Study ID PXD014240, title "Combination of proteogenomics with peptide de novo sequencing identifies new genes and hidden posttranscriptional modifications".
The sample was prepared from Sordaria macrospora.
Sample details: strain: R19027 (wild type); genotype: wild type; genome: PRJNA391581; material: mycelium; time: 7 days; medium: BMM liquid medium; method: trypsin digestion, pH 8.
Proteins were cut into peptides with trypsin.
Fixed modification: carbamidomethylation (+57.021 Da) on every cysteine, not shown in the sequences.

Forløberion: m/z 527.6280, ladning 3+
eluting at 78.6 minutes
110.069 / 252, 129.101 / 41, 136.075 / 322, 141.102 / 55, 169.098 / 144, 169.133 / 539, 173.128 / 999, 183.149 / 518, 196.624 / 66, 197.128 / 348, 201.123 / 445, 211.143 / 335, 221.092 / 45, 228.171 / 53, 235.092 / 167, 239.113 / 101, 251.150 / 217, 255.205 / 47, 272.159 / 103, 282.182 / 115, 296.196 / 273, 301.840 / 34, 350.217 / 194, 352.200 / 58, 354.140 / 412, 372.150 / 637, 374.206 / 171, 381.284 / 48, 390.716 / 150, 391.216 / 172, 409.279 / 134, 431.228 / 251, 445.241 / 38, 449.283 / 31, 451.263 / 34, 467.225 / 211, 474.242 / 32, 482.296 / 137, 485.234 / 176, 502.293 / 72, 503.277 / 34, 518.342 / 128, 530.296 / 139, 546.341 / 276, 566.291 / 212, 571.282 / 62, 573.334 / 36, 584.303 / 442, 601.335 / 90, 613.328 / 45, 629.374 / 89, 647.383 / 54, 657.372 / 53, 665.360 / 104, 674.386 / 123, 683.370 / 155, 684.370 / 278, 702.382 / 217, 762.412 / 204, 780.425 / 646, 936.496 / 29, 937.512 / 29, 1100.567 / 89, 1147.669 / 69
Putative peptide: SIAPIYGVPVVLHTD
Posterior probability: 0.99
PTMs: none | Precursor error: +0.7 ppm | Bond coverage: 10 of 14 | Taxon: Sordaria macrospora | Precursor neutral mass: 1579.862 Da | Peptide ends: one end was not made by the enzyme | Order not fixed by the main ion series: S1-I2, P4-I5, Y6-G7, T14-D15
Fragment assignments: 136.08 (immonium Y), 141.10 (internal AP-CO), 169.10 (internal AP), 169.13 (internal VP-CO), 173.13 (a(2)+), 183.15 (internal PI-CO), 197.13 (internal VP), 201.12 (b(2)+), 211.14 (internal PI), 221.09 (internal YG), 235.09 (y(2)+), 239.11 (internal HT), 251.15 (internal LH), 272.16 (b(3)+), 282.18 (internal IAP), 296.20 (internal VPV), 350.22 (internal VLH), 352.20 (internal LHT), 354.14 (y(3)-H2O+), 372.15 (y(3)+), 374.21 (internal PIY), 390.72 (y(7)++), 409.28 (internal PVVL), 431.23 (internal PIYG), 445.24 (internal APIY), 449.28 (internal VVLH), 451.26 (internal VLHT), 467.23 (y(4)-H2O+), 482.30 (b(5)+), 485.23 (y(4)+), 530.30 (internal PIYGV), 546.34 (internal PVVLH), 566.29 (y(5)-H2O+), 584.30 (y(5)+), 647.38 (internal PVVLHT), 665.36 (y(6)-H2O+), 674.39 (a(7)+), 683.37 (y(6)+), 684.37 (b(7)-H2O+), 702.38 (b(7)+), 762.41 (y(7)-H2O+), 780.43 (y(7)+)